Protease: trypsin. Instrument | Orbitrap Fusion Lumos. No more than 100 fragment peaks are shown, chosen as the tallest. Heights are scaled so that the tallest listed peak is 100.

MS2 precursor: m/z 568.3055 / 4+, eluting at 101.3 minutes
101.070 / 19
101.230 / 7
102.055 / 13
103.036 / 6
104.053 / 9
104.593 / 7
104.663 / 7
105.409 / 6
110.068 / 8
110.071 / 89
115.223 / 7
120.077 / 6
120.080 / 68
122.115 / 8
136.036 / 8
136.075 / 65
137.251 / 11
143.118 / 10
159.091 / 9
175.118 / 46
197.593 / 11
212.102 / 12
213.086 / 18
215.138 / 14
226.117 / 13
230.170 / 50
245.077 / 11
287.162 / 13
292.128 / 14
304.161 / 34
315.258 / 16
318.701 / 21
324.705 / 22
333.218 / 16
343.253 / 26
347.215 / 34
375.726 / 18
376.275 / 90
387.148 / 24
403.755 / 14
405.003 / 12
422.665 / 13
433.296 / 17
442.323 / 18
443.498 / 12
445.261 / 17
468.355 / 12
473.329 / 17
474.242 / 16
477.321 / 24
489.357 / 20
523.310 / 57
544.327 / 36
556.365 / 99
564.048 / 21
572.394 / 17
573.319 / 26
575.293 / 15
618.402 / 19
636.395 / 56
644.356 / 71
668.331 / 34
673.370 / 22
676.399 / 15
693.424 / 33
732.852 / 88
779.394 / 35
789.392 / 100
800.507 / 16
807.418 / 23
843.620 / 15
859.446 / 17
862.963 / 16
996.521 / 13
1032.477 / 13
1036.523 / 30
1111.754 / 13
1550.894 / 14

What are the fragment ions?
175.118 y1 | 304.161 y2 | 668.331 y10++ | 732.852 y11++ | 789.392 y12++ | 343.253 b1 | 442.323 b2 | 556.365 b3 | 693.424 b4 | 347.215 b4++ | 403.755 b5++ | 676.399 b9++ | 862.963 b12++ | 315.258 a1 | 564.048 p-NH3++++ | 102.055 immonium E | 110.071 immonium H | 120.080 immonium F | 230.170 whole tag

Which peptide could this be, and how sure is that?
1. (+229.16)-IVNHLEFLRDEELEER - very strong

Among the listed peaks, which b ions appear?
b1, b2, b3, b4, b5, b9 and b12.

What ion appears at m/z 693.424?
m/z 693.424 is labelled b4, which refers to the first 4 residues (IVNH), charge 1+.

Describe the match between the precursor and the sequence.
By calculation the m/z is 568.3049, which means an error of +1.0 ppm.